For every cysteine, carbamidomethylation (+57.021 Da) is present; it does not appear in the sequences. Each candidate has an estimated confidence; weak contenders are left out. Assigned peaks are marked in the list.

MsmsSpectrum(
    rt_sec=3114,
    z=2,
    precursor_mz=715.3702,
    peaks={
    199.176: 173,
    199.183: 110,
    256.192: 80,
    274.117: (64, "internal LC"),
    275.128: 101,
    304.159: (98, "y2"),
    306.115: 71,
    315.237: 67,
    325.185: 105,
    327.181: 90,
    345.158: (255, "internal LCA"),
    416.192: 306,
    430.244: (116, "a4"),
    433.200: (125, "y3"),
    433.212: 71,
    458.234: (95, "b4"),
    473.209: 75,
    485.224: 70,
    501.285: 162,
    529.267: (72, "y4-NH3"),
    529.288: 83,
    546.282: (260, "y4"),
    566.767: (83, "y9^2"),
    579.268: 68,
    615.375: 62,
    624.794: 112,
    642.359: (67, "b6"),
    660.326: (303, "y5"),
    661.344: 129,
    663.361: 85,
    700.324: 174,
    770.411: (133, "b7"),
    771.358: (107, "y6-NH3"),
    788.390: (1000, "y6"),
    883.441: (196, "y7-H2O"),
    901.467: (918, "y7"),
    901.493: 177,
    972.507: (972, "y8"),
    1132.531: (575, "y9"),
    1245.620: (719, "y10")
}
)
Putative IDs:
#1 AILCAIQNLEER | 99%
Modifications: only the fixed ones
Molecular formula: C60H104N18O20S
Source protein: Midasin (MDN1, Q9NU22)
Location: 4514-4525
Taxon: Homo sapiens
Order not shown by the fragments: A1-I2, E11-R12

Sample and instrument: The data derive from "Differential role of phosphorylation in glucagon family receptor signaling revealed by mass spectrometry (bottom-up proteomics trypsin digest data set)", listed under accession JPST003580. The sample comes from Homo sapiens. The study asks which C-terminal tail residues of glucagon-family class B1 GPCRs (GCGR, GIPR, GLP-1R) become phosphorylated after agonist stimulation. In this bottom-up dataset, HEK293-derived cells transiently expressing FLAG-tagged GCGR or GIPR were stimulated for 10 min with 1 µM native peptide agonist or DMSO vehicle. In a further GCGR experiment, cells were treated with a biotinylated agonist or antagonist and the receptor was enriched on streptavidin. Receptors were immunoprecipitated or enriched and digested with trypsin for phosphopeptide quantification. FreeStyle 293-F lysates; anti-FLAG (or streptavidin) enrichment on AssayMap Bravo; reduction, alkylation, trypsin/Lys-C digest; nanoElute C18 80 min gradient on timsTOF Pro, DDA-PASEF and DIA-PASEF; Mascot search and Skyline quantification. Experimental condition: strain: FreeStyle 293-F; material: cells; treatment: vehicle (DMSO); time: 10 min. Proteolysis was carried out with trypsin.